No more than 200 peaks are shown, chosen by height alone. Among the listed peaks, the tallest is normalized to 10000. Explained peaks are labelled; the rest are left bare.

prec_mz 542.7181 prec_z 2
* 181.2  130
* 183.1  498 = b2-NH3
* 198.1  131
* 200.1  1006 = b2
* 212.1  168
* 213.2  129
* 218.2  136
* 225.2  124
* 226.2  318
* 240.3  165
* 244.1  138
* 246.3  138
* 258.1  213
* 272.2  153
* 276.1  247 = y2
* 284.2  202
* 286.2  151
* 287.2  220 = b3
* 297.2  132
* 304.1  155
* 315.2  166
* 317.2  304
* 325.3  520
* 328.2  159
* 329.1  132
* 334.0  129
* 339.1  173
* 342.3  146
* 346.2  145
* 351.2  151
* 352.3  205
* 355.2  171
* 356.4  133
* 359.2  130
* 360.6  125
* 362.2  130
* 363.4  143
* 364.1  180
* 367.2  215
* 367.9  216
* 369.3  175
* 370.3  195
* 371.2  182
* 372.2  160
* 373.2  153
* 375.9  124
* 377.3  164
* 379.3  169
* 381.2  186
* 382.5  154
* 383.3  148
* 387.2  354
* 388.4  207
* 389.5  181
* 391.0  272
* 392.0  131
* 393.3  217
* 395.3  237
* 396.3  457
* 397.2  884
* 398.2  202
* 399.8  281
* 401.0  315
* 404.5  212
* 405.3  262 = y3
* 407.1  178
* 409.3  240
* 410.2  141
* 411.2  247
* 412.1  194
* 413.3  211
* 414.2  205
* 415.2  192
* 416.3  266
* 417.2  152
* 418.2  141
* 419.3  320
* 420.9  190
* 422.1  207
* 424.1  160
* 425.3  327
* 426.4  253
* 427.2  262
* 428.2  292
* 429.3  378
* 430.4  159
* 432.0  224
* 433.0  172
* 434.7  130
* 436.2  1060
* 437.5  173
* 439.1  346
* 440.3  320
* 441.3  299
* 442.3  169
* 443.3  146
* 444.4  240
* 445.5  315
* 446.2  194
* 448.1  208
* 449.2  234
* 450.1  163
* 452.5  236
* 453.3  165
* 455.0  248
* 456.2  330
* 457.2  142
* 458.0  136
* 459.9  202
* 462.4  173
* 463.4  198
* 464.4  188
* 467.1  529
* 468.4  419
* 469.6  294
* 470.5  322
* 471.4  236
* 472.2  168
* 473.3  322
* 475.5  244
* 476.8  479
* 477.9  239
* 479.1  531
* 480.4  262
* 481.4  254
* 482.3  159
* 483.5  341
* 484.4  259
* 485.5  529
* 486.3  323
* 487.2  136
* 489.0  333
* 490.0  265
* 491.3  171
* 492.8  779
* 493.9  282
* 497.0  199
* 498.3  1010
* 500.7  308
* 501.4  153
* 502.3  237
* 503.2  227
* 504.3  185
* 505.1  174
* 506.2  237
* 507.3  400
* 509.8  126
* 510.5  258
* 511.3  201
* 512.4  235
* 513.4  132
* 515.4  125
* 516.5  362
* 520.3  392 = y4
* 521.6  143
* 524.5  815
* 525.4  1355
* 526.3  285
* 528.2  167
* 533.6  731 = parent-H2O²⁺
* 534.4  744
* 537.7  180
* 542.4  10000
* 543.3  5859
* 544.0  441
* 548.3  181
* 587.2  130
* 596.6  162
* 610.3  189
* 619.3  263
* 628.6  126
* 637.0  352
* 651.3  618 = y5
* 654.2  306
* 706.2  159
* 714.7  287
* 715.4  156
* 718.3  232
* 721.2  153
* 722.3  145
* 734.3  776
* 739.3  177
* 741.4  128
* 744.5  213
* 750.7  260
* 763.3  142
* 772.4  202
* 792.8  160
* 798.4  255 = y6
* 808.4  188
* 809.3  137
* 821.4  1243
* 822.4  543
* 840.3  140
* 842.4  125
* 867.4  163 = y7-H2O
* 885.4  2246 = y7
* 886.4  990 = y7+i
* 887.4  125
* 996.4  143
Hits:
  AQSM[Oxidation]MDEEK, probability 90%
  AQSMM[Oxidation]DEEK, probability 5%
Chemical formula: C41H69N11O19S2; Error: +0.4 ppm; Intensity explained: 11%; Backbone bonds with an ion: 6 of 8; Observed mass: 1083.422 Da

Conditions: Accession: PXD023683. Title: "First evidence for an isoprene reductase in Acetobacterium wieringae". Pooled cell aggregates bead-beaten, 30 kDa filter washed, FASP with DTT/iodoacetamide and trypsin; nanoLC C18 30 min gradient, Orbitrap Fusion Lumos positive ESI data-dependent acquisition, label-free. Sample details: organism: enrichment culture (Acetobacterium wieringae and Comamonas sp.); material: cells; medium: H2/bicarbonate minimal medium; treatment: isoprene; time: 10 days. Proteins were proteolysed with trypsin. For these measurements the instrument was Orbitrap Fusion Lumos and fragmentation was done by HCD. The fragment scans are low resolution (about ±0.5 m/z).